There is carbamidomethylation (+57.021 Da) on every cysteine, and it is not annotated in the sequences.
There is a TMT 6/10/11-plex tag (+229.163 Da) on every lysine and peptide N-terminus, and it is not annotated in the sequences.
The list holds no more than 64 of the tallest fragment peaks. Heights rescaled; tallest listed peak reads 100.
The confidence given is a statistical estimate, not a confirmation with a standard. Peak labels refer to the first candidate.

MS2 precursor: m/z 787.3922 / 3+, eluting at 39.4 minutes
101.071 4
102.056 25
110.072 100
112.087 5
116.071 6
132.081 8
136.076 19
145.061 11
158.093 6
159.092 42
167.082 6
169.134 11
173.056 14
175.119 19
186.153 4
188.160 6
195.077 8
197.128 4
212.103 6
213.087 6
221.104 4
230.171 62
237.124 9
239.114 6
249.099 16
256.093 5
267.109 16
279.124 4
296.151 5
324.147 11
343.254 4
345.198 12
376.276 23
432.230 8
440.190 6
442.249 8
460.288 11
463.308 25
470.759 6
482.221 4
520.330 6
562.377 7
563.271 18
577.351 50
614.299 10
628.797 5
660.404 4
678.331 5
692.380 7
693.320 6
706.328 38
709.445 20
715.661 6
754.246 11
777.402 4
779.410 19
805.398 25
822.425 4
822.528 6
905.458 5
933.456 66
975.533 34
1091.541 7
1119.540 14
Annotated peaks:
mz,ion
376.276,y1+
463.308,y2+
520.330,y3+
577.351,y4+
692.380,y5+
779.410,y6+
975.533,y8+
345.198,b1+
432.230,b2+
563.271,b3+
706.328,b4+
805.398,b5+
933.456,b6+
1119.540,b7+
628.797,b8++
693.320,b9++
678.331,a4+
777.402,a5+
905.458,a6+
1091.541,a7+
145.061,GS internal
169.134,PV-CO internal
173.056,DG internal
197.128,PV internal
239.114,HE-CO internal
249.099,HE-H2O internal
267.109,HE internal
296.151,WH-CO internal
324.147,WH internal
101.071,Q immonium
102.056,E immonium
110.072,H immonium
159.092,W immonium
230.171,cleaved tag
Peptide: DSME(+14.02)VQWHEPVSDGGSK (90%)
Mods: methylation on E4
Chemical formula: C96[13C]8H160N24[15N]2O34S
Calculated mass: 2359.1520 Da
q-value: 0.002
Protein match: Titin (Ttn, A2ASS6)
Taxon: Mus musculus
Precursor neutral mass: 2359.155 Da
Residues whose order the peaks leave open: P10-V11

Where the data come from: Derived from Mus musculus. Sample details: strain: C57BL/6 background; material: tibialis anterior muscle; health: mixed: healthy and Duchenne muscular dystrophy models; time: 80 weeks of age; multiplexed genotypes: wild type, mdx, mdx52 (3 mice each); fraction: IEF fraction 44. Digestion was done with trypsin. Tandem mass spectra were obtained on Q Exactive by means of HCD fragmentation.